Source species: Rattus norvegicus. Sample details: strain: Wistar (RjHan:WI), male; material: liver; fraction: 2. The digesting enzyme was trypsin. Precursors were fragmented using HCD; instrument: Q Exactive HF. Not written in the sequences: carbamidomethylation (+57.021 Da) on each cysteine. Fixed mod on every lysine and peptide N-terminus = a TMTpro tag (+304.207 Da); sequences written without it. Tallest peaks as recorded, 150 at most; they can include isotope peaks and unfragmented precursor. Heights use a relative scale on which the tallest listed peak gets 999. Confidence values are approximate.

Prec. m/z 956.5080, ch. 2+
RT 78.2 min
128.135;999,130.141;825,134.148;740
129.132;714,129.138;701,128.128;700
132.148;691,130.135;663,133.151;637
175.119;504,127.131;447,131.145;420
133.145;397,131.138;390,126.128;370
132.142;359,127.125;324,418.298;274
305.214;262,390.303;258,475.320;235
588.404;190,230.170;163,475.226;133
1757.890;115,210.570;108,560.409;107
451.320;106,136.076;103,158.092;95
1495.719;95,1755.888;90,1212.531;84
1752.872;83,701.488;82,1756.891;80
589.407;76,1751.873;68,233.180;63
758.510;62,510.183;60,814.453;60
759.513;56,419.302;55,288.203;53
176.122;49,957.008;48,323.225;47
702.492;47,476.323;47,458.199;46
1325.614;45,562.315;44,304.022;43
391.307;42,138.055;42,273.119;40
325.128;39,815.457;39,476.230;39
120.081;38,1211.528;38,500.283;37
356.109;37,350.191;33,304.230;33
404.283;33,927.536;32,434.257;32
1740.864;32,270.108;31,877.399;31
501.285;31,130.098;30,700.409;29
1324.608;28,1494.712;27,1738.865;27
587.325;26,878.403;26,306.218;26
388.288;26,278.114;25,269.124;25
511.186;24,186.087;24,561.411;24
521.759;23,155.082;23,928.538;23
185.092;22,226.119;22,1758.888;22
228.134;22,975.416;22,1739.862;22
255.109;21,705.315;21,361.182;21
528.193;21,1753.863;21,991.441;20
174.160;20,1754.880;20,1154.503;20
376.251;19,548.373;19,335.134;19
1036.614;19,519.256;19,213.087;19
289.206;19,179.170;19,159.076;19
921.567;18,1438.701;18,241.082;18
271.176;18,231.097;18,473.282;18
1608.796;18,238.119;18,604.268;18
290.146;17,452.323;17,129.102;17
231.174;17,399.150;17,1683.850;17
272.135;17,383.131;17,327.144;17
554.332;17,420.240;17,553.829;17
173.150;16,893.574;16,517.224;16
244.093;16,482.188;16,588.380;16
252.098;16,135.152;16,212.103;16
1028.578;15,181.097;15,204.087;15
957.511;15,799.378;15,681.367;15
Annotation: y1 (175.119), y2 (290.146), y3 (361.182), y4 (475.226), y5 (604.268), y6 (705.315), y8 (877.399), y9 (991.441), y10 (1154.503), y11 (1211.528), y12 (1324.608), y14 (1494.712), b1 (418.298), b2 (475.320), b3 (588.404), b4 (701.488), b5 (758.510), b6 (921.567), y1-NH3 (158.092), y2-H2O (272.135), y2-NH3 (273.119), y4-NH3 (458.199), a1 (390.303), a3 (560.409), a6 (893.574), internal NA (186.087), internal TE-H2O (213.087), internal TE (231.097), internal EN (244.093), internal YN (278.114), internal GYN (335.134), imm Y (136.076), cleaved tag (305.214), reporter ion (126.128), reporter ion (127.125), reporter ion (127.131), reporter ion (128.128), reporter ion (128.135), reporter ion (129.132), reporter ion (129.138), reporter ion (130.135), reporter ion (130.141), reporter ion (131.138), reporter ion (131.145), reporter ion (132.142), reporter ion (132.148), reporter ion (133.145), reporter ion (133.151), reporter ion (134.148), reporter ion (135.152), y1 M+1 (176.122), cleaved tag M+1 (306.218), a1 M+1 (391.307), b1 M+1 (419.302), y4 M+1 (476.230), b2 M+1 (476.323), a3 M+1 (561.411), b3 M+1 (589.407), b4 M+1 (702.492), b5 M+1 (759.513), y8 M+1 (878.403), y12 M+1 (1325.614)
First choice: IGLLGYNATTENADR
Confidence: 99%
Could also be: nothing close
PTMs: only the fixed ones; Formula: C76[13C]7H135N21[15N]2O28; Theoretical neutral mass: 1911.0022 Da; Precursor mass error: -0.4 ppm; Bond coverage: 13 of 14; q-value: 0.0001; Protein match: Alanine--glyoxylate aminotransferase (Agxt, P09139); Neutral mass: 1911.001 Da; Order not shown by the fragments: A8-T9